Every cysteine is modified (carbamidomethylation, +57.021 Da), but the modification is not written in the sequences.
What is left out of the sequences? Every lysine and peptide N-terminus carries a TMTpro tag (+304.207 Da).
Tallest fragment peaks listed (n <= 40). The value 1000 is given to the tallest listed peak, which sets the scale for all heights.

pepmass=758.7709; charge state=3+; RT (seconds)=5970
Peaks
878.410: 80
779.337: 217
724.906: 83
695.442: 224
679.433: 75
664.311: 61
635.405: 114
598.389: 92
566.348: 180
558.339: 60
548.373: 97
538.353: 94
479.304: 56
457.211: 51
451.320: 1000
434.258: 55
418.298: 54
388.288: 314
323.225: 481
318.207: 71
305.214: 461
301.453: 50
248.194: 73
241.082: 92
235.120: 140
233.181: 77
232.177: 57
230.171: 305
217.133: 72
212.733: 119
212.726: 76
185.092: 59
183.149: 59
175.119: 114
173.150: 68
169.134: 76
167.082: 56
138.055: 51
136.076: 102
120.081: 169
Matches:
1. KYGASFGEFIDK	almost certain
Chemical formula: C88[13C]21H167N17[15N]6O28
Bond coverage: 6 of 11
From protein: ATP synthase peripheral stalk subunit b, mitochondrial (Atp5pb, Q9CQQ7)
Protein positions: 115-126
Neutral mass: 2273.291 Da
Peak annotations:
immonium F	120.081
immonium Y	136.076
intact tag	305.214
y1	451.320
b3++	479.304
b5++	558.339
y2	566.348
y3	679.433
b8++	724.906

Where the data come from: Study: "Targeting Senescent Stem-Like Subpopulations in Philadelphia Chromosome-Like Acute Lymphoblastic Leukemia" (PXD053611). Taxon: Mus musculus. Recorded for this sample: run type: fraction series; material: leukemia cells from xenograft; health: CRLF2-rearranged Ph-like B-cell acute lymphoblastic leukemia; treatment: ruxolitinib in vivo; extract: TiO2 phosphopeptide enrichment; mixed channels: ruxolitinib 0, 3, 7, 28, 56 days in two xenograft models; fraction: 16. The peptides result from digestion with trypsin. Mass spectrometer: Q Exactive HF. Fragmentation method: HCD.